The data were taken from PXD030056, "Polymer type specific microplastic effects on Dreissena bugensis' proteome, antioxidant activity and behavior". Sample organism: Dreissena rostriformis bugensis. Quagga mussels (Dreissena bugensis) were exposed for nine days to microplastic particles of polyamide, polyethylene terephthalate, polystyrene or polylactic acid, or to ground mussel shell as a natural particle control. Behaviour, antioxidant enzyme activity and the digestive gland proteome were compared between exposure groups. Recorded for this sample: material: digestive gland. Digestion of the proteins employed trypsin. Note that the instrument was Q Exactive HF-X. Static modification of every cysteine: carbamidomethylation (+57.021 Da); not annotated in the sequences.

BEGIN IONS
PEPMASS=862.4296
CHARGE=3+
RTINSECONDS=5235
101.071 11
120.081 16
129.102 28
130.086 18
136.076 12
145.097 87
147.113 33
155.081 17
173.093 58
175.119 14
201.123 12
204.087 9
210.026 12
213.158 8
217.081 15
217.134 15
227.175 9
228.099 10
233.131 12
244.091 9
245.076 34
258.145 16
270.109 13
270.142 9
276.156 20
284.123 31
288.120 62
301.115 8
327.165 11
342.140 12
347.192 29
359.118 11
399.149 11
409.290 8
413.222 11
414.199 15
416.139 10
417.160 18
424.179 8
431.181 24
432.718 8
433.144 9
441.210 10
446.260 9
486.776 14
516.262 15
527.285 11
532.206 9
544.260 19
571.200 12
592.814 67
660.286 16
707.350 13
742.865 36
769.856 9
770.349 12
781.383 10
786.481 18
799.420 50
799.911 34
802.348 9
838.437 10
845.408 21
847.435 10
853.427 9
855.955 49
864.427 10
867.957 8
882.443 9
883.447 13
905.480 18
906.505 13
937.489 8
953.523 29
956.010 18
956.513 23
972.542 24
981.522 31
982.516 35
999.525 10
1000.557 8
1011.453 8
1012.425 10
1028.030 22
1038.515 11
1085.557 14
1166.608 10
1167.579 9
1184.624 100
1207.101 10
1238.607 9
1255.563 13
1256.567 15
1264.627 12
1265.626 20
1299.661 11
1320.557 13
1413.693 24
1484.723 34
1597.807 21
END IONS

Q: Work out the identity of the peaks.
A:
147.113,y1 +K
276.156,y2 +E
347.192,y3 +A
446.260,y4 +V
786.481,y7 +RLA
972.542,y9 +AD
486.776,y9++
1184.624,y11 +PD
592.814,y11++
1299.661,y12 +D
1413.693,y13 +N
707.350,y13++
1484.723,y14 +A
742.865,y14++
1597.807,y15 +L
799.420,y15++
855.955,y16++ +I
905.480,y17++ +V
956.010,y18++ +T
999.525,y19++ +S
1028.030,y20++ +G
1207.101,y23++ +DEN
173.093,b2 +TA
288.120,b3 +D
417.160,b4 +E
129.102,y1-H2O
130.086,y1-NH3
258.145,y2-H2O
1166.608,y11-H2O
1167.579,y11-NH3
847.435,y16-NH3++
155.081,b2-H2O
270.109,b3-H2O
399.149,b4-H2O
571.200,b6-NH3
145.097,a2
201.123,int. TV
213.158,int. VI
217.081,int. DE-CO
227.175,int. IL
244.091,int. EN
245.076,int. DE
284.123,int. PDA
301.115,int. ENG
359.118,int. DEN
414.199,int. LAND
416.139,int. DENG
956.513,y18++ isotope

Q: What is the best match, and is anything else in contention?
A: TADENGSTVILANDPDADRLAVAEK
Probability: 0.99

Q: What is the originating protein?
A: Phosphoglucomutase (DPMN_117174, A0A9D4KQ52, Dreissena polymorpha), residues 370 to 394; it is shared, with other genes numbering 1.

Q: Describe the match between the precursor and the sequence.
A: +2.1 ppm, based on a calculated m/z of 862.4278.

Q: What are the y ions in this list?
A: y1, y2, y3, y4, y7, y9, y11, y12, y13, y14, y15, y16, y17, y18, y19, y20 and y23.